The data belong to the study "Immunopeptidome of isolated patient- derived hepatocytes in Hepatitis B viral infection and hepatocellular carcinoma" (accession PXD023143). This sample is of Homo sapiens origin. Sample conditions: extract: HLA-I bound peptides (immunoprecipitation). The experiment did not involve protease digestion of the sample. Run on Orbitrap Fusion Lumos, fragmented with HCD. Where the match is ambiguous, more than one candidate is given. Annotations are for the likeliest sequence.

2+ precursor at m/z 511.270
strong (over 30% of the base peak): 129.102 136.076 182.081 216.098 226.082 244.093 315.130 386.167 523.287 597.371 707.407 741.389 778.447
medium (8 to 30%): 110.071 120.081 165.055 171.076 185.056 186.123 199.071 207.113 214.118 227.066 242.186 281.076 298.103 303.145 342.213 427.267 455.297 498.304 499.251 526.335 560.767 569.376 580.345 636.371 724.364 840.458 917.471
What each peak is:
- y1 +Y, 182.081
- y4 +KNV, 523.287
- y5 +I, 636.371
- y6 +A, 707.407
- y7 +A, 778.447
- b2 +NE, 244.093
- b3 +A, 315.130
- b4 +A, 386.167
- b5 +I, 499.251
- b7 +KN, 741.389
- b8 +V, 840.458
- b2-H2O, 226.082
- b2-NH3, 227.066
- b3-NH3, 298.103
- b7-NH3, 724.364
- a2, 216.098
- internal-NV-CO, 186.123
- internal-NV, 214.118
- internal-IK, 242.186
- internal-KNV, 342.213
- internal-AIKN, 427.267
- internal-IKNV, 455.297
- imm Y, 136.076
Possible identities: {"NEAAIKNVY": "high"}
Modifications: none
Molecular formula: C45H72N12O15
Calculated monoisotopic mass: 1020.5240 Da
Protein: Myomesin-1 (MYOM1, P52179)
Position in protein: 1091-1099
Protein's organism: Homo sapiens
Measured neutral mass: 1020.525 Da
Order taken from the database: N1-E2, K6-N7